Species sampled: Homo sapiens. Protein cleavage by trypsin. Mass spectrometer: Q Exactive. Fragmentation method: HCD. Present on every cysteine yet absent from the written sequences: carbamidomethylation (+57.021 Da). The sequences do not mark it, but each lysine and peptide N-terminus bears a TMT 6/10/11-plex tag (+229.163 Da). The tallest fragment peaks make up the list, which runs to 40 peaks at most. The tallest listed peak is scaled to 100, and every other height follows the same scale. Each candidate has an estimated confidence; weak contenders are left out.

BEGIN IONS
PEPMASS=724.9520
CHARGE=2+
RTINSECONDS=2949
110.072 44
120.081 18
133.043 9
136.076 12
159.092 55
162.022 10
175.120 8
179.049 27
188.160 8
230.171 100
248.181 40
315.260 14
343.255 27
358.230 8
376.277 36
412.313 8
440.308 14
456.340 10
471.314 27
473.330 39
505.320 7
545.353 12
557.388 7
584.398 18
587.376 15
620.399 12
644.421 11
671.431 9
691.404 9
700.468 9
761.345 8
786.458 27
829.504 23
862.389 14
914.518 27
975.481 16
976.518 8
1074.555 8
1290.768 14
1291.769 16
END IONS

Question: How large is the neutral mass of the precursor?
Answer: Result 1447.889 Da; calc: (m/z − 1.00728) × 2.

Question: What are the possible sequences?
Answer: PLFLEFPK
Est. probability: 99%

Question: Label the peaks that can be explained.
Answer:
120.081  imm. F
230.171  intact tag
376.277  y1
412.313  a2
440.308  b2
473.330  y2
587.376  b3
620.399  y3
700.468  b4
829.504  b5

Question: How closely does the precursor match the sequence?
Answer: Calculated m/z: 724.9495; error: +3.4 ppm.

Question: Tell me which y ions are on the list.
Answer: y1, y2 and y3.

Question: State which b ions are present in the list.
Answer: b2, b3, b4 and b5.